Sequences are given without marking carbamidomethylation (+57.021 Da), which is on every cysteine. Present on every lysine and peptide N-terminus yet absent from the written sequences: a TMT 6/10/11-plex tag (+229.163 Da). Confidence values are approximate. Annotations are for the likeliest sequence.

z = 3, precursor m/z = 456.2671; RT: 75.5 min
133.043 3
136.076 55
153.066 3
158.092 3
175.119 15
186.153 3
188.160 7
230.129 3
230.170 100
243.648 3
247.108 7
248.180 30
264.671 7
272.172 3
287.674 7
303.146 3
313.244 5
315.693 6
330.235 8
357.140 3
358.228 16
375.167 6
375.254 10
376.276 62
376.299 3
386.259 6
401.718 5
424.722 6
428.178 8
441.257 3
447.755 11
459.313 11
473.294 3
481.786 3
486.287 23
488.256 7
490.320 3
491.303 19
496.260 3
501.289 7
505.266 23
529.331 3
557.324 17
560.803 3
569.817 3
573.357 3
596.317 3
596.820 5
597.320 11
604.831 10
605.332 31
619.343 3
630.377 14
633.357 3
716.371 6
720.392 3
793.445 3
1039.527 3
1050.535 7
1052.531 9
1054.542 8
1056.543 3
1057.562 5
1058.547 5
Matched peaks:
* 136.08 = immonium Y
* 230.17 = whole tag
* 315.69 = y3-NH3^2
* 330.24 = a1
* 358.23 = b1
* 376.28 = y1
* 441.26 = y5^2
* 473.29 = y2-H2O
* 486.29 = b2
* 491.30 = y2
* 496.26 = b6^2
* 529.33 = a3
* 557.32 = b3
* 630.38 = y3-NH3
* 720.39 = b4
* 793.45 = y4-NH3
Candidates, best first:
1) QQAYRDK: 0.99
Calculated mass: 1365.7770 Da; Precursor mass error: +1.8 ppm; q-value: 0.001; Protein: F-box-like/WD repeat-containing protein TBL1XR1 (TBL1XR1, Q9BZK7); Location: 96-102

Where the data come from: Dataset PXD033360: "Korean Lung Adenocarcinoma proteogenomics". organism=Homo sapiens. Experimental condition: material: lung tissue; clinical group: never-smoker lung adenocarcinoma without EGFR or ALK alteration; extract: tryptic peptides, high-pH reversed-phase fraction, global proteome; fraction: 14. The sample was digested using trypsin. MS/MS on Q Exactive, fragmentation by HCD.